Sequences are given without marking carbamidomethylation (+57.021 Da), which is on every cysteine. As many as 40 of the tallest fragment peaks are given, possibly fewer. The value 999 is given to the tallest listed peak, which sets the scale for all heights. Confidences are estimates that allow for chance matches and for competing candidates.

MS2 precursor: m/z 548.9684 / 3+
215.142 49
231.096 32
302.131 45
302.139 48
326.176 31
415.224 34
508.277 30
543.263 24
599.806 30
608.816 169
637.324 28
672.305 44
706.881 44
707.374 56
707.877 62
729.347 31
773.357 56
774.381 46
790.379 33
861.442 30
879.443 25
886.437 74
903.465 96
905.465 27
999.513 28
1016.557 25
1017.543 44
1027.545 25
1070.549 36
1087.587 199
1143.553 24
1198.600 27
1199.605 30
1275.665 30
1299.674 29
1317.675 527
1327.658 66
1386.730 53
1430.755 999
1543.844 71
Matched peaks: 790.379 = y6, 903.465 = y7, 1016.557 = y8, 1087.587 = y9, 608.816 = y10^2, 1317.675 = y11, 1430.755 = y12, 1543.844 = y13, 215.142 = b2, 543.263 = y4-17, 672.305 = y5-17, 773.357 = y6-17, 886.437 = y7-17, 999.513 = y8-17, 1070.549 = y9-17, 1199.605 = y10-17, 599.806 = y10-18^2, 1299.674 = y11-18, 706.881 = y12-18^2, 707.374 = y12-17^2, 231.096 = int. TE, 707.877 = y12-17^2 iso1
Matches:
* TLLTEAILTENRDR (99%)
Modified residues: none; Theoretical neutral mass: 1643.8842 Da; Matched intensity: 81%; Bonds covered: 8 of 13; Protein: Alpha-galactosidase (melA, P06720); Observed mass: 1643.883 Da; Peptide ends: one end was not made by the enzyme; Stretches of unproven order: T9-R14

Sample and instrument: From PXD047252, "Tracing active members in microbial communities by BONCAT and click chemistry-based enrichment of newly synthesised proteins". Species in the dataset: Saccharomyces cerevisiae and Escherichia coli str. K-12 substr. W3110. The study develops a workflow to enrich newly synthesised proteins labelled by BONCAT (azidohomoalanine) using click chemistry and streptavidin affinity capture for metaproteomics. It was tested on a mixture of AHA-labelled E. coli shifted from glucose to lactose and unlabelled yeast. It was then applied to a laboratory biogas reactor community shifted from glucose to ethanol. Experimental condition: extract: newly synthesised protein eluate (amino acid-blocked streptavidin beads). Protease: trypsin. Instrument used: Bruker Daltonics timsTOF series.